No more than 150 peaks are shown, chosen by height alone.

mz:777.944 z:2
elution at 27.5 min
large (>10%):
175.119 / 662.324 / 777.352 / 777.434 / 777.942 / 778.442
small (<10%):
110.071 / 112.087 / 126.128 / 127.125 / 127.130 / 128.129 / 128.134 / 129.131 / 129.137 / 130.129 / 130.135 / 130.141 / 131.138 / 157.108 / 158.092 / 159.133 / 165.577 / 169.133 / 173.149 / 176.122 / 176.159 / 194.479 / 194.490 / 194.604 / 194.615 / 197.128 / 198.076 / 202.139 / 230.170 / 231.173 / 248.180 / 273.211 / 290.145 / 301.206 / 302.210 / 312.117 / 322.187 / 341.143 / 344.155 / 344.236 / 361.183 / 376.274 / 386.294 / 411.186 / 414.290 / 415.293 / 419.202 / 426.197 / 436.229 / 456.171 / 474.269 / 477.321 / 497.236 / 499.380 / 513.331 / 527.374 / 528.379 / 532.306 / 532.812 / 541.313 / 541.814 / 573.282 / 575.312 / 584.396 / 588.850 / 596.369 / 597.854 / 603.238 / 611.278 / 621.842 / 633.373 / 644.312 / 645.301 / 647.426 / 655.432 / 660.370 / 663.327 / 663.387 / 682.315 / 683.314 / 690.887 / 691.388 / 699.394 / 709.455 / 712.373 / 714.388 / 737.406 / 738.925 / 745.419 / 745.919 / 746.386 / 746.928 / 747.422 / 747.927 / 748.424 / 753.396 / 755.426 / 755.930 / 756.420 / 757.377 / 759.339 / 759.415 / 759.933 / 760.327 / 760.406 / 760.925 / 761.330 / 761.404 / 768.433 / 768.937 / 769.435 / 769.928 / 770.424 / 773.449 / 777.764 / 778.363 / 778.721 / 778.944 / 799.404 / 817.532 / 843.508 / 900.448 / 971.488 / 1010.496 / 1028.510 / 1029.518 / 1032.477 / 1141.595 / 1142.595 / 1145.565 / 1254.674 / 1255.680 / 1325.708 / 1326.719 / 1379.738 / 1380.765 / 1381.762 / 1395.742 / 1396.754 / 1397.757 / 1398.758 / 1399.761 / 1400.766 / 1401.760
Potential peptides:
1) [+229.1629]-ALLGATSHTLADR | very strong
Formula: C64[13C]4H116N19[15N]O21
Calculated monoisotopic mass: 1553.8728 Da
Share of listed intensity explained: 66%
Backbone bonds with an ion: 12 of 12
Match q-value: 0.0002
Neutral mass: 1553.873 Da
Order not shown by the fragments: none
Annotation: Imm-H (110.071), Imm-R-NH3 (112.087), reporter ion (126.128), reporter ion (127.125), reporter ion (127.130), reporter ion (128.129), reporter ion (128.134), reporter ion (129.131), reporter ion (129.137), reporter ion (130.129), reporter ion (130.135), reporter ion (130.141), reporter ion (131.138), y1-H2O (157.108), y1-NH3 (158.092), y1 (175.119), y1 13C (176.122), intact tag (230.170), intact tag 13C (231.173), a1 (273.211), y2 (290.145), b1 (301.206), b1 13C (302.210), y3-NH3 (344.155), y3 (361.183), a2 (386.294), b2 (414.290), b2 13C (415.293), y4 (474.269), a3 (499.380), b3 (527.374), b3 13C (528.379), b9-H2O²⁺ (532.306), b9-H2O²⁺ 13C (532.812), b9²⁺ (541.313), b9²⁺ 13C (541.814), y5 (575.312), b4 (584.396), b10-H2O²⁺ (588.850), b10²⁺ (597.854), b11²⁺ (633.373), b5 (655.432), b12²⁺ (690.887), b12²⁺ 13C (691.388), y6 (712.373), parent-H2O²⁺ (768.937), parent-H2O²⁺ 13C (769.435), parent²⁺ (777.942), parent²⁺ 13C (778.442), parent²⁺ 13C2 (778.944), y7 (799.404), b7 (843.508), y8 (900.448), y9 (971.488), y10-H2O (1010.496), y10 (1028.510), y10 13C (1029.518), y11 (1141.595), y11 13C (1142.595), y12 (1254.674), y12 13C (1255.680), b12 (1380.765), b12 13C (1381.762)

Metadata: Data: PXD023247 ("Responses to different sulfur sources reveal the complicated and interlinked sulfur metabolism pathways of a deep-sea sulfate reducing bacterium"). This one is from Oceanidesulfovibrio marinus. The sample: run type: fraction series; strain: CS1; material: cells. Digest: trypsin. Note that the data were acquired on Q Exactive Plus with HCD fragmentation.